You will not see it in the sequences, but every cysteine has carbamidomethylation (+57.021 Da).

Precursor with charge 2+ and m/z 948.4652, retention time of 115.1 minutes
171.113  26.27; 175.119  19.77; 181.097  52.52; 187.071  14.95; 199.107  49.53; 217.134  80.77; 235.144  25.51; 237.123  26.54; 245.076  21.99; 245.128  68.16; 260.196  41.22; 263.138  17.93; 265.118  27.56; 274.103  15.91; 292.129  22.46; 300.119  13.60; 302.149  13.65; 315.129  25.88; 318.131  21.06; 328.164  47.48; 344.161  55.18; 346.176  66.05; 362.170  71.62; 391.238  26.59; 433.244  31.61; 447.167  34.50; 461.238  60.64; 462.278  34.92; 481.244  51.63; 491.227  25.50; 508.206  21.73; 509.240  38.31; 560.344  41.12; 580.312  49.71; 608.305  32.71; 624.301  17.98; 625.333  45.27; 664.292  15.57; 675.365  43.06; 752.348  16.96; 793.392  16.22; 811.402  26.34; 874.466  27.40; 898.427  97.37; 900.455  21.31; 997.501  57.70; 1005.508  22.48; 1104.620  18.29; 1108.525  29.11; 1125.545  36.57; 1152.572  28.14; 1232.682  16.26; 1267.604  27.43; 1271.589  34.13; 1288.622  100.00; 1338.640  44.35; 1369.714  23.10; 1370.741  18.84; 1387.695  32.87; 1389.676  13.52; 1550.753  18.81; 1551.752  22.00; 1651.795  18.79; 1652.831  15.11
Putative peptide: FPTYVYQVSGEYAMLK
Confidence in the match: confident, 99%
Alternative assignments: nothing close
Modifications: none
Share of listed intensity explained: 73%
Bonds covered: 12 of 15
Measured neutral mass: 1894.916 Da
Order taken from the database: F1-P2, G10-E11, L15-K16
Peak assignments:
171.11: int PT-CO
181.10: int PT-H2O
187.07: int GE
199.11: int PT
217.13: a2
235.14: int YV-CO
237.12: int TY-CO
245.13: b2
260.20: y2
263.14: int YV
265.12: int TY
274.10: int SGE
292.13: int YQ
328.16: b3-H2O
344.16: int PTY-H2O
346.18: b3
362.17: int PTY
391.24: y3
461.24: int PTYV
462.28: y4
481.24: a4
491.23: b4-H2O
509.24: b4
580.31: a5
608.31: b5
624.30: int PTYVY
625.33: y5
793.39: y7-H2O
811.40: y7
898.43: y8
997.50: y9
1108.53: y10-NH3
1125.55: y10
1271.59: b11
1288.62: y11
1387.70: y12
1550.75: y13
1551.75: y13 isotope
1651.80: y14

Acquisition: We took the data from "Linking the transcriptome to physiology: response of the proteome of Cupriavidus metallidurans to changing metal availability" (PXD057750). Origin (species): Cupriavidus metallidurans CH34. Recorded for this sample: medium: Tris-buffered mineral salt medium with sodium gluconate. The proteins had been digested by trypsin. Instrument: Orbitrap Exploris 480; fragmentation: HCD.